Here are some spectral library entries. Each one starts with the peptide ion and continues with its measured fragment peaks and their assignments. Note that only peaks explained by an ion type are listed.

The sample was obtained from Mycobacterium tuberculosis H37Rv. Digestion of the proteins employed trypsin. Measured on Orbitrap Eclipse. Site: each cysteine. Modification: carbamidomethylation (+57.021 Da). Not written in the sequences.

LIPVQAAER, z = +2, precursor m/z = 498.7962
{770.42, 100} = y_7+, {753.39, 10} = y_7-NH3+, {673.36, 33} = y_6+, {574.30, 71} = y_5+, {557.27, 11} = y_5-NH3+, {556.28, 7} = y_5-H2O+
{446.24, 23} = y_4+, {385.71, 35} = y_7++, {325.19, 12} = internal-PVQ, {199.18, 42} = a_2+, {175.12, 25} = y_1+
Posterior probability: 0.99

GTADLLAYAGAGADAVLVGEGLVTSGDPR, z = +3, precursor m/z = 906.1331
{1417.70, 2} = b_16+, {1318.63, 5} = b_15+, {1299.69, 6} = y_13+, {1247.59, 3} = b_14+, {1186.61, 10} = y_12+, {1087.54, 29} = y_11+
{1030.52, 6} = y_10+, {1004.51, 2} = b_11+, {986.49, 2} = b_11-H2O+, {933.47, 2} = b_10+, {915.45, 2} = b_10-H2O+, {901.47, 15} = y_9+
{876.45, 4} = b_9+, {858.44, 3} = b_9-H2O+, {844.45, 5} = y_8+, {805.41, 5} = b_8+, {787.40, 3} = b_8-H2O+, {731.37, 14} = y_7+
{642.35, 6} = b_7+, {632.30, 15} = y_6+, {624.34, 5} = b_7-H2O+, {571.31, 5} = b_6+, {553.30, 5} = b_6-H2O+, {531.25, 6} = y_5+
{514.23, 2} = y_5-NH3+, {458.23, 5} = b_5+, {444.22, 3} = y_4+, {440.22, 5} = b_5-H2O+, {357.18, 2} = y_7-H2O++, {345.14, 3} = b_4+
{315.13, 2} = internal-AGAD, {286.14, 2} = internal-DAV, {272.17, 100} = y_2+, {255.15, 3} = y_2-NH3+, {244.09, 3} = internal-GAD, {213.16, 2} = internal-VL
{187.07, 2} = internal-AD, {185.16, 2} = internal-VL-CO, {175.12, 5} = y_1+
Posterior probability: 0.99